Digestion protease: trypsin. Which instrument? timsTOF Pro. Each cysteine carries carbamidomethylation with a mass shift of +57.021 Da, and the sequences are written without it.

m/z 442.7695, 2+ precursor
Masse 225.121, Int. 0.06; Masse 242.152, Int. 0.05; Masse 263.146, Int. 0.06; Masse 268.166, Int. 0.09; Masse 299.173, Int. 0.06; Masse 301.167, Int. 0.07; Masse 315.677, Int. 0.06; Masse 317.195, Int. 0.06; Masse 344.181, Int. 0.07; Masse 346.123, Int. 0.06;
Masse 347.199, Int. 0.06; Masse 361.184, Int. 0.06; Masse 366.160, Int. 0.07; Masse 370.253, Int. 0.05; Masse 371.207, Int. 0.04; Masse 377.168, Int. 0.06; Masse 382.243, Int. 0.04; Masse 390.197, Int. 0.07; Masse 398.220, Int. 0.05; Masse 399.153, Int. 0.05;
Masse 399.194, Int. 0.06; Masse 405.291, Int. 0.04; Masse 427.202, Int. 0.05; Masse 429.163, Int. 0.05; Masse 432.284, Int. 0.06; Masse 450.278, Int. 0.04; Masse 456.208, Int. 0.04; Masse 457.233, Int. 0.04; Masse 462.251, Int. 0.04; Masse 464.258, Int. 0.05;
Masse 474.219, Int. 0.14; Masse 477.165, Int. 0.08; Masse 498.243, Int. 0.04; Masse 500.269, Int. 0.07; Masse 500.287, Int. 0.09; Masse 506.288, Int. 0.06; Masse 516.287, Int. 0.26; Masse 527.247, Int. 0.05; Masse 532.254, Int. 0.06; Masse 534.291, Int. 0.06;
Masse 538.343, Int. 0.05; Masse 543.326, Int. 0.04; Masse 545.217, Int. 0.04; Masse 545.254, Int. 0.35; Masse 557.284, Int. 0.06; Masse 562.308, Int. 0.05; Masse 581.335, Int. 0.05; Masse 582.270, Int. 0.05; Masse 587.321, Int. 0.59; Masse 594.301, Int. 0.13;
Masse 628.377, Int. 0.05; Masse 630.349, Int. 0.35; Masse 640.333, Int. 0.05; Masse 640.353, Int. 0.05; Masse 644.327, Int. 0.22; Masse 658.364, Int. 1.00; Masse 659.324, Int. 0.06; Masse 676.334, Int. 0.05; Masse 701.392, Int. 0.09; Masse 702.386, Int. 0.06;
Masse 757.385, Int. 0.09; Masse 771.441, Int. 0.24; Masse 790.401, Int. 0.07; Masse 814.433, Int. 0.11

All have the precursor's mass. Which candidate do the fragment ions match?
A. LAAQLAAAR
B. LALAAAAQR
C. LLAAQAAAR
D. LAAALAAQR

Choose C, LLAAQAAAR. Matched b and y fragment ions: 2 for A, 3 for B, 5 for C and 1 for D.

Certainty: 99%
Annotated peaks:
y3	317.20
y5	516.29
y6	587.32
y7	658.36
y8	771.44
y4-NH3	371.21